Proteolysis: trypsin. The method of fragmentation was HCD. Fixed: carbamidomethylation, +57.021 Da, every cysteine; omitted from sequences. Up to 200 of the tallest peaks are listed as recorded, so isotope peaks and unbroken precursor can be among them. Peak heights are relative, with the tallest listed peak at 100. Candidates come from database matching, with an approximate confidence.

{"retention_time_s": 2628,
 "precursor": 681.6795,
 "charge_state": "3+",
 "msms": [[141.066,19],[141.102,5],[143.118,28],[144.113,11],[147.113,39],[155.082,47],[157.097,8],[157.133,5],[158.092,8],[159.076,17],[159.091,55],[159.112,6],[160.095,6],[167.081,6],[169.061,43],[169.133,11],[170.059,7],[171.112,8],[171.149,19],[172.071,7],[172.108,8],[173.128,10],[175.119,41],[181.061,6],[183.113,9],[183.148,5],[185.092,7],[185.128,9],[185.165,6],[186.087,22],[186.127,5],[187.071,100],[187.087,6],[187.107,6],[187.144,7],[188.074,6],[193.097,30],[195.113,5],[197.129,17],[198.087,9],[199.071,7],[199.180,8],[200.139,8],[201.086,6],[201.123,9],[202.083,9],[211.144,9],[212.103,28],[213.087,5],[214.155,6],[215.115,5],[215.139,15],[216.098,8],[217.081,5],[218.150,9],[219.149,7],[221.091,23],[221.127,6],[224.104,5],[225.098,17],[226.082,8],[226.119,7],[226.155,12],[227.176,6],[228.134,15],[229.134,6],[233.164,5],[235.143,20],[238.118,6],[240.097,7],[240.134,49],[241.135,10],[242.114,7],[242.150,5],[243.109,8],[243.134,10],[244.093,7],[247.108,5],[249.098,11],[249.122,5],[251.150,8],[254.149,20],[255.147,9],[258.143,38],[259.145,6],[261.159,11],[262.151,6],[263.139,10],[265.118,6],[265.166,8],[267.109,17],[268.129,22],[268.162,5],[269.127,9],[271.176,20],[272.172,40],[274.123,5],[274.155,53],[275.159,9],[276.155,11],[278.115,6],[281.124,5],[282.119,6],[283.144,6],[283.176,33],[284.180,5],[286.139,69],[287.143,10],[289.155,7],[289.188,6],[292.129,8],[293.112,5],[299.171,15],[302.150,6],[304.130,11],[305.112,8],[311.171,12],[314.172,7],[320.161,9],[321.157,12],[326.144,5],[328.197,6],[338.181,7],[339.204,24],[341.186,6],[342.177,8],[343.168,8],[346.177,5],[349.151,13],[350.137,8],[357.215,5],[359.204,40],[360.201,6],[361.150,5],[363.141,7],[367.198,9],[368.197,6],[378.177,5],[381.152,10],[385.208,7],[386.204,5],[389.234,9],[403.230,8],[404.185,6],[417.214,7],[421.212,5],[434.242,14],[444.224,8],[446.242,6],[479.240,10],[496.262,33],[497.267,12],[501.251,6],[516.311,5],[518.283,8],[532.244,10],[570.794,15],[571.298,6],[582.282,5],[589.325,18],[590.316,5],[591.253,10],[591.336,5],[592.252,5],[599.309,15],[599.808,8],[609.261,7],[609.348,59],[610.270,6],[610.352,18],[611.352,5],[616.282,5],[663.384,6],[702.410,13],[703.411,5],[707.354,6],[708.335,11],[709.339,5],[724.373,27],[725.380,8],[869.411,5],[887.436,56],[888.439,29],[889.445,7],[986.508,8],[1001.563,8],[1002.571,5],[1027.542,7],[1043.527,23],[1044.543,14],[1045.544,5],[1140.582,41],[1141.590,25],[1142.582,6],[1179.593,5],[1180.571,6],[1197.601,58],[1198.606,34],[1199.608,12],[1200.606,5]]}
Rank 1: EGVVYGAGIGPGVYDIHSPR
Match probability: 99%
Modified residues: none
Calculated mass: 2042.0221 Da
Bond coverage: 14 of 19
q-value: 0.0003
Measured neutral mass: 2042.017 Da
Residues the ladder does not order: E1-G2, Y5-I9
Fragment annotation: int(GI-CO) at 143.12 | int(GP) at 155.08 | int(GV) at 157.10 | y(1)-NH3 at 158.09 | a(2) at 159.08 | int(SP-H2O) at 167.08 | b(2)-H2O at 169.06 | int(GI) at 171.11 | y(1) at 175.12 | int(SP) at 185.09 | int(GAG) at 186.09 | b(2) at 187.07 | int(YG-CO) at 193.10 | int(GPG) at 212.10 | int(YG) at 221.09 | int(HS) at 225.10 | int(GIG) at 228.13 | int(GIG) 13C at 229.13 | int(VY-CO) at 235.14 | int(AGI) at 242.15 | int(IH) at 251.15 | int(PGV) at 254.15 | y(2)-NH3 at 255.15 | a(3) at 258.14 | a(3) 13C at 259.15 | int(VY) at 263.14 | b(3)-H2O at 268.13 | y(2) at 272.17 | b(3) at 286.14 | b(3) 13C at 287.14 | int(YGA) at 292.13 | int(GAGI) at 299.17 | int(GPGV) at 311.17 | int(VYG) at 320.16 | int(IHS) at 338.18 | y(3)-NH3 at 342.18 | int(YGAG) at 349.15 | a(4) at 357.22 | y(3) at 359.20 | b(4)-H2O at 367.20 | b(4) at 385.21 | int(PGVY) at 417.21 | y(7)^2 at 444.22 | y(4)-NH3 at 479.24 | y(4) at 496.26 | y(4) 13C at 497.27 | int(PGVYD) at 532.24 | y(10)^2 at 570.79 | y(10)^2 13C at 571.30 | y(5)-H2O at 591.34 | y(11)^2 at 599.31 | y(11)^2 13C at 599.81 | y(5) at 609.35 | y(5) 13C at 610.35 | y(5) 13C2 at 611.35 | y(6)-NH3 at 707.35 | y(6) at 724.37 | y(6) 13C at 725.38 | y(7) at 887.44 | y(7) 13C at 888.44 | y(7) 13C2 at 889.45 | y(8) at 986.51 | y(9) at 1043.53 | y(10) at 1140.58 | y(10) 13C at 1141.59 | y(11)-H2O at 1179.59 | y(11)-NH3 at 1180.57 | y(11) at 1197.60 | y(11) 13C at 1198.61 | y(11) 13C2 at 1199.61 | y(11) 13C3 at 1200.61